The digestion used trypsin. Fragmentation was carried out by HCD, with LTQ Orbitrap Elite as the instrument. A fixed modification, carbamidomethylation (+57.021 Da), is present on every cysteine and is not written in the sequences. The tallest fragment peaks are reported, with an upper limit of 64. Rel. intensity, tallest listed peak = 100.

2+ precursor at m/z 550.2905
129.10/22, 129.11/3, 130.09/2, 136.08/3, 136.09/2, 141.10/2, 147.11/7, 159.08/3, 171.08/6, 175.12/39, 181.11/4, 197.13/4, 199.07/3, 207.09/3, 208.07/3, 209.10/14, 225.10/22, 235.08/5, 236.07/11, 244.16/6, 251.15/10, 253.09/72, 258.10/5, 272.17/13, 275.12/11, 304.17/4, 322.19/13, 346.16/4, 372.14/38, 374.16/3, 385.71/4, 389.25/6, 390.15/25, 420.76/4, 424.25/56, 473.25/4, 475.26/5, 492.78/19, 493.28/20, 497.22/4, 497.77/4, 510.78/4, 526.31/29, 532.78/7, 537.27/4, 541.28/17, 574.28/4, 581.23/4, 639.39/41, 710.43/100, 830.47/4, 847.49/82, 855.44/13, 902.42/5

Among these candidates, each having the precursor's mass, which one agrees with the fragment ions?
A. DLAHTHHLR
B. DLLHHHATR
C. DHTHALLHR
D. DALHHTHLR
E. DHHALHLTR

E fits best. b and y ions that find a matching peak: 2 for A, 2 for B, 5 for C, 4 for D and 11 for E.

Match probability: 99%
Assigned peaks: 175.12 is y1; 181.11 is internal HA-CO; 209.10 is internal HA; 225.10 is a2; 235.08 is b2-H2O; 251.15 is internal LH; 253.09 is b2; 275.12 is internal HH; 322.19 is internal HAL; 346.16 is internal HHA; 372.14 is b3-H2O; 389.25 is y3; 390.15 is b3; 424.25 is y7²⁺; 492.78 is y8²⁺; 493.28 is y8²⁺+i; 526.31 is y4; 541.28 is precursor-H2O²⁺; 574.28 is b5; 639.39 is y5; 710.43 is y6; 847.49 is y7